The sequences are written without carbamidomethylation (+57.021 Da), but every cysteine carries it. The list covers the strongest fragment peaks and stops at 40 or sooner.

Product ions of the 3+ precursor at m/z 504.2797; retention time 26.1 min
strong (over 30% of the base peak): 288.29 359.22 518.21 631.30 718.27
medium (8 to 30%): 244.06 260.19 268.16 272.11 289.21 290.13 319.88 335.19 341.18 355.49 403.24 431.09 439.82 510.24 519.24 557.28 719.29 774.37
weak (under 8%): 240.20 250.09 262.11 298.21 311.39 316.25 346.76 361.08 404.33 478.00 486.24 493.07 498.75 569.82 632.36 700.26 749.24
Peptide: KLMHQVGCPVTIK
Certainty: firm
Precursor mass error: +0.9 ppm; Explained intensity: 13%; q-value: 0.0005; Species: Bacillus subtilis; Observed mass: 1509.817 Da; Order taken from the database: K1-M3, P9-T11, I12-K13
Fragment ions:
359.22 → y(6)++
557.28 → y(5)+
774.37 → y(7)+
260.19 → y(2)+
510.24 → b(4)+
319.88 → b(5)++
569.82 → y(10)++

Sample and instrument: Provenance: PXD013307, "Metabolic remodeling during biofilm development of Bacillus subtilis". Source species: Bacillus subtilis subsp. subtilis NCIB 3610 = ATCC 6051 = DSM 10. The proteins had been digested by trypsin. The spectra were recorded with HCD fragmentation. Fragment m/z values are accurate only to about 0.5.